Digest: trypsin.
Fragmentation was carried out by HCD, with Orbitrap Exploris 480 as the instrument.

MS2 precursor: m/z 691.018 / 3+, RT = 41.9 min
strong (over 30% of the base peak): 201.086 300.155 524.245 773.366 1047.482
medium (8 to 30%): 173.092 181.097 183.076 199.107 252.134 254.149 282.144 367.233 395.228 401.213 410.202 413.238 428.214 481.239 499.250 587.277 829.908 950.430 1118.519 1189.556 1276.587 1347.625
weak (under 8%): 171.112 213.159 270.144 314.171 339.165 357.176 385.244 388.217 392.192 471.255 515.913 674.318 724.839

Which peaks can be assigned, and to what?
401.213 y3 +PER, 587.277 y5 +GE, 950.430 y8 +PHE, 1047.482 y9 +P, 524.245 y9^2, 1118.519 y10 +A, 1189.556 y11 +A, 1276.587 y12 +S, 1347.625 y13 +A, 674.318 y13^2, 724.839 y14^2 +T, 773.366 y15^2 +P, 829.908 y16^2 +L, 201.086 b2 +EA, 300.155 b3 +V, 413.238 b4 +I, 183.076 b2-18, 282.144 b3-18, 395.228 b4-18, 173.092 a2, 385.244 a4, 171.112 internal AV, 181.097 internal PT-18, 199.107 internal PT, 213.159 internal VI, 252.134 internal PTA-18, 270.144 internal PTA, 357.176 internal PTAS, 428.214 internal PTASA, 499.250 internal PTASAA

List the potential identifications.
EAVILPTASAAPPHEGEPER, near certain, 99%

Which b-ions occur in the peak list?
b2, b3 and b4.

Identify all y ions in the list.
y3, y5, y8, y9, y10, y11, y12, y13, y14, y15 and y16.

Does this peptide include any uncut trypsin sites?
None were missed.

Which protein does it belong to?
Cupin type-1 domain-containing protein (HID58_026187, A0ABQ8CN70, Brassica napus), residues 439 to 458; it is shared, with other genes numbering 1.